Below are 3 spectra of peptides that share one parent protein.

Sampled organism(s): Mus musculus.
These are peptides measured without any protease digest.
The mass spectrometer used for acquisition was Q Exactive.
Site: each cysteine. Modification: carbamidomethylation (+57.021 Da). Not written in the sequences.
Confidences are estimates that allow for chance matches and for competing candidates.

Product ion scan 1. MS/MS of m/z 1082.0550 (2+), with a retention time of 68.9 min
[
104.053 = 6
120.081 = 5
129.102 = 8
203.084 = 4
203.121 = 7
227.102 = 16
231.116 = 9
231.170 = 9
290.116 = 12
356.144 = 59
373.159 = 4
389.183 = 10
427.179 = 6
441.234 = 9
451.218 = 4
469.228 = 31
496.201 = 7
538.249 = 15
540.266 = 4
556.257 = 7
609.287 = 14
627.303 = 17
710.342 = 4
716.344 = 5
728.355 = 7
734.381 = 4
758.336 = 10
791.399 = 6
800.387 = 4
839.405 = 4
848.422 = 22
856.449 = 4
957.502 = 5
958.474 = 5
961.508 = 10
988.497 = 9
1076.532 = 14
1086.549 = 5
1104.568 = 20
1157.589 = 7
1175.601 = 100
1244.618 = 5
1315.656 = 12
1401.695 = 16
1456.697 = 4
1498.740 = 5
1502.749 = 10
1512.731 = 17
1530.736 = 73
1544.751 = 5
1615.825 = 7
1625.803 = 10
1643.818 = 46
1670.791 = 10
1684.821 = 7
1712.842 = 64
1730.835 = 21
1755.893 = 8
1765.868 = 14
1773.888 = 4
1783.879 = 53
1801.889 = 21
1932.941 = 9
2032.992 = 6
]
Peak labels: 231.170 (y2 +VL), 988.497 (y9), 627.303 (b7), 728.355 (b8 +T), 856.449 (b9 +K), 957.502 (b10 +T), 1104.568 (b11 +F), 1175.601 (b12 +A), 1401.695 (b14 +PE), 1530.736 (b15 +E), 1643.818 (b16 +I), 1801.889 (b18 +SA), 1932.941 (b19 +M), 710.342 (b8-18), 1086.549 (b11-18), 1157.589 (b12-18), 1512.731 (b15-18), 1625.803 (b16-18), 1712.842 (b17-18), 1783.879 (b18-18), 1502.749 (a15), 1615.825 (a16), 1773.888 (a18), 203.084 (internal AM), 203.121 (internal MV-28), 227.102 (internal PE), 231.116 (internal MV), 290.116 (internal SAM), 356.144 (internal PEE), 389.183 (internal SAMV), 427.179 (internal APEE), 469.228 (internal PEEI), 556.257 (internal PEEIS), 104.053 (immonium M), 120.081 (immonium F)
Candidate: VDIGGGQTKTFAPEEISAMVL (confidence 0.99)

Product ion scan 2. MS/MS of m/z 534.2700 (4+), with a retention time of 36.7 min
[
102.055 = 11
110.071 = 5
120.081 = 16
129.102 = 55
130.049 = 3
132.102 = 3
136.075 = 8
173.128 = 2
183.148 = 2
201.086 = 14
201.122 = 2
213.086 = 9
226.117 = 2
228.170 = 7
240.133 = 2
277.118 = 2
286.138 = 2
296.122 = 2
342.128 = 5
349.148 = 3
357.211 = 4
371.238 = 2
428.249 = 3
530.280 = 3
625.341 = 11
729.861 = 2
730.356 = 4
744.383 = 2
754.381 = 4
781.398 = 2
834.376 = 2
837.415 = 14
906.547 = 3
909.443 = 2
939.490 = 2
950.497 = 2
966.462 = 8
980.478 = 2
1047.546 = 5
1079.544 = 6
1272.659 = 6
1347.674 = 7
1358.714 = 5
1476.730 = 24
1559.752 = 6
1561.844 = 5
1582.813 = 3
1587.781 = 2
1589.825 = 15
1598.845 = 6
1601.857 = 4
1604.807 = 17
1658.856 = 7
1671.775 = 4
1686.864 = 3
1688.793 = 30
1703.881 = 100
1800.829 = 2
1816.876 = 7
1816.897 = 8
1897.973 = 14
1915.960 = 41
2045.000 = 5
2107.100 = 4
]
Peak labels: 228.170 (b2 +VK), 357.211 (b3 +E), 950.497 (b8), 1079.544 (b9 +E), 1589.825 (b14), 1703.881 (b15 +N), 1915.960 (b17 +PD), 2045.000 (b18 +E), 201.086 (y2-18), 1686.864 (b15-17), 1561.844 (a14), 213.086 (internal PD), 277.118 (internal EF), 342.128 (internal PDE), 625.341 (internal PSRGIN), 102.055 (immonium E), 120.081 (immonium F)
Candidate: VKEFFNGKEPSRGINPDEA (confidence 0.99)

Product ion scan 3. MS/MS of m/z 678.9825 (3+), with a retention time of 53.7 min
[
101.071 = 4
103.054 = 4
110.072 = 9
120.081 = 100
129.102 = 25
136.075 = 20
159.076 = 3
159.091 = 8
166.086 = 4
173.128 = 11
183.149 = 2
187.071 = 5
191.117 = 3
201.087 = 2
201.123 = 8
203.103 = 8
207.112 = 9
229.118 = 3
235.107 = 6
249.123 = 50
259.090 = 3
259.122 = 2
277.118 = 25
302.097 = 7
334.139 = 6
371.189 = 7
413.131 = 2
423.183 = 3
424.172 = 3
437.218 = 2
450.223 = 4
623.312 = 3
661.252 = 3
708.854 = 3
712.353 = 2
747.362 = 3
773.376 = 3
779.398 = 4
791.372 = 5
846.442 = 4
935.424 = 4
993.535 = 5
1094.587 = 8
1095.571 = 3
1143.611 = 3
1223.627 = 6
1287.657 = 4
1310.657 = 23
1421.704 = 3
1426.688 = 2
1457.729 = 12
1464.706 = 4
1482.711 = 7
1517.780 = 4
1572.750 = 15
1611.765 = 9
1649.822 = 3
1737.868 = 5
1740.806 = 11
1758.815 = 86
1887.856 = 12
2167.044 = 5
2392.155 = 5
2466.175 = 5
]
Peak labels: 424.172 (y3 +FEE), 623.312 (y5 +AK), 779.398 (y6 +R), 993.535 (y8 +LT), 1094.587 (y9 +T), 1223.627 (y10 +E), 1310.657 (y11 +S), 1457.729 (y12 +F), 1572.750 (y13 +D), 277.118 (b2 +FE), 334.139 (b3 +G), 1611.765 (b14), 1758.815 (b15 +F), 1887.856 (b16 +E), 259.090 (y2-18), 1740.806 (b15-18), 935.424 (b16-18(2+)), 249.123 (a2), 159.076 (internal EG-28), 187.071 (internal EG), 207.112 (internal FS-28), 235.107 (internal FS), 302.097 (internal GED), 120.081 (immonium F)
Candidate: FEGEDFSETLTRAKFEE (confidence 0.99)

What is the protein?
Endoplasmic reticulum chaperone BiP (Hspa5, P20029).

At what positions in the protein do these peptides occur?
VDIGGGQTKTFAPEEISAMVL (131-151), FEGEDFSETLTRAKFEE (314-330), VKEFFNGKEPSRGINPDEA (376-394).

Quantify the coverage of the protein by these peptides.
Out of 655 residues, 57; that is 9%.